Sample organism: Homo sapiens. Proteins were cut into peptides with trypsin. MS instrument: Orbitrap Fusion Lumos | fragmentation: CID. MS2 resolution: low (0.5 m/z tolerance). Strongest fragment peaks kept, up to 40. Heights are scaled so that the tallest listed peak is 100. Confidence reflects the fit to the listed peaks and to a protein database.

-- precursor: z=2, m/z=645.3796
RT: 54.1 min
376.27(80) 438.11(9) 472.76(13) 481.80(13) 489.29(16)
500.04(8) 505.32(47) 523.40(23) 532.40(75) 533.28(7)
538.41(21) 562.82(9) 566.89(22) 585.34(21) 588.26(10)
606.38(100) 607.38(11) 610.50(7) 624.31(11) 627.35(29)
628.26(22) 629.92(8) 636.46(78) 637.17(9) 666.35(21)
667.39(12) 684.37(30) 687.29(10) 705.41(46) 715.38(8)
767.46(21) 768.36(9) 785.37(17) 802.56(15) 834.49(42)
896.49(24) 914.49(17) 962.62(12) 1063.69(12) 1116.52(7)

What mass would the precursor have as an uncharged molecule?
In daltons, 1288.745, from (m/z − 1.00728) × 2.

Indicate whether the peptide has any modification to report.
Yep: a TMT 6/10/11-plex tag on K9.

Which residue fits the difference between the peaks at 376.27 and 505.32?
Gap: 129.05 | Match: glutamate (E) | Residue mass: 129.04

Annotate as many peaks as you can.
- y1+ +K(+229.16), 376.27
- y2+ +E, 505.32
- y3+ +T, 606.38
- y4+ +V, 705.41
- y5+ +E, 834.49
- y6+ +Q, 962.62
- y6++, 481.80
- y7+ +T, 1063.69
- y7++, 532.40
- b5+, 585.34
- b6+ +V, 684.37
- b7+ +T, 785.37
- b8+ +E, 914.49
- y7-H2O++, 523.40
- b6-H2O+, 666.35
- b7-H2O+, 767.46
- b8-H2O+, 896.49
- precursor-H2O++, 636.46
- y3+ 13C, 607.38
- b7-H2O+ 13C, 768.36

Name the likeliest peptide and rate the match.
1. LLTQEVTEK(+229.16)	confident

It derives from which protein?
Suppressor APC domain-containing protein 2 (SAPCD2, Q86UD0), residues 349 to 357.

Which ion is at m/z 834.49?
m/z 834.49 is identified as y5+, representing the last 5 residues (EVTEK), charge 1+.

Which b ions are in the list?
b5, b6, b7 and b8.

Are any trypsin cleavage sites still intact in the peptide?
There are none.